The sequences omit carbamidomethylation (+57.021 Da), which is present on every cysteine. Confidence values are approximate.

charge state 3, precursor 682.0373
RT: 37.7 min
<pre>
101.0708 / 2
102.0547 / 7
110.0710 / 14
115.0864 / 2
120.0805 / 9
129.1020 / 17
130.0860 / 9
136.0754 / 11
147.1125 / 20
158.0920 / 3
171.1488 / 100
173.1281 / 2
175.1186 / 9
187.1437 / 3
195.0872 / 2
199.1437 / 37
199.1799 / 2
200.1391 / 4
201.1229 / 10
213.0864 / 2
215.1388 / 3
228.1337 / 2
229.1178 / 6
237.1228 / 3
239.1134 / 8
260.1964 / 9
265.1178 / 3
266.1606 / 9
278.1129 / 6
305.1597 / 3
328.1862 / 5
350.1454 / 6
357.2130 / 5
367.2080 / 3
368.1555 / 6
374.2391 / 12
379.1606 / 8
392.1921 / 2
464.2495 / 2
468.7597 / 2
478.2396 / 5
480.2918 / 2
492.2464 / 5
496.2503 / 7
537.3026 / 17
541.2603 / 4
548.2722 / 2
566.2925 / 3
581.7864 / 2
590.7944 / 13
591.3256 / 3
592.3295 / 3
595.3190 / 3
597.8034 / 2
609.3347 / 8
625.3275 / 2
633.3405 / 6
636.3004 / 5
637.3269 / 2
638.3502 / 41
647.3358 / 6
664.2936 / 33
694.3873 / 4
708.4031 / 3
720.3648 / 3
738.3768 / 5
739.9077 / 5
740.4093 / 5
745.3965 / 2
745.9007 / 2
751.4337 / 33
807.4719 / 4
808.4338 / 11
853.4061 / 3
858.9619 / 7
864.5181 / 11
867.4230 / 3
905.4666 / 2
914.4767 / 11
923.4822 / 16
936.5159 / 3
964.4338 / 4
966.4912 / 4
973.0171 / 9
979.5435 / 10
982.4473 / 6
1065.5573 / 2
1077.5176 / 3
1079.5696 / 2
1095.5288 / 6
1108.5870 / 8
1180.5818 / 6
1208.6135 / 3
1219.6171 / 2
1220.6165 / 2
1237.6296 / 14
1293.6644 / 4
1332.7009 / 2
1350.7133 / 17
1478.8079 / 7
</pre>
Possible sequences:
  VVETHKIEEDLLTYNIK | 0.99
Mods: none | Calculated mass: 2043.0888 Da | Error: +0.6 ppm | Intensity explained: 79% | Bond coverage: 16 of 16 | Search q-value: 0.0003 | From protein: Apolipoprotein B-100 (Apob, E9Q414) | Protein positions: 3895-3911 | Taxon: Mus musculus
Assignments:
147.1125	y1
260.1964	y2
374.2391	y3
537.3026	y4
638.3502	y5
751.4337	y6
864.5181	y7
979.5435	y8
1108.5870	y9
1237.6296	y10
1350.7133	y11
1478.8079	y12
739.9077	y12^2+
808.4338	y13^2+
858.9619	y14^2+
923.4822	y15^2+
973.0171	y16^2+
199.1437	b2
328.1862	b3
566.2925	b5
694.3873	b6
807.4719	b7
936.5159	b8
468.7597	b8^2+
1065.5573	b9
1180.5818	b10
590.7944	b10^2+
1293.6644	b11
647.3358	b11^2+
129.1020	y1-H2O
130.0860	y1-NH3
357.2130	y3-NH3
1219.6171	y10-H2O
1332.7009	y11-H2O
914.4767	y15-H2O^2+
581.7864	b10-H2O^2+
745.3965	b13-H2O^2+
171.1488	a2
187.1437	internal-LT-CO
200.1391	internal-NI-CO
201.1229	internal-VE-CO
215.1388	internal-LT
228.1337	internal-NI
229.1178	internal-VE
237.1228	internal-TY-CO
239.1134	internal-TH
265.1178	internal-TY
266.1606	internal-HK
278.1129	internal-YN
350.1454	internal-ETH-H2O
367.2080	internal-THK
368.1555	internal-ETH
379.1606	internal-TYN
480.2918	internal-THKI
492.2464	internal-LTYN
496.2503	internal-ETHK
102.0547	E immonium
110.0710	H immonium
136.0754	Y immonium
740.4093	y12^2+ iso1
745.9007	b13-H2O^2+ iso1
1220.6165	y10-H2O iso1

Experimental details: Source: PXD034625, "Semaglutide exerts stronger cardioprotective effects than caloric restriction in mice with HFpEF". This one is from Mus musculus. Sample details: material: blood plasma. The peptides result from digestion with trypsin. For these spectra the fragmentation method was HCD.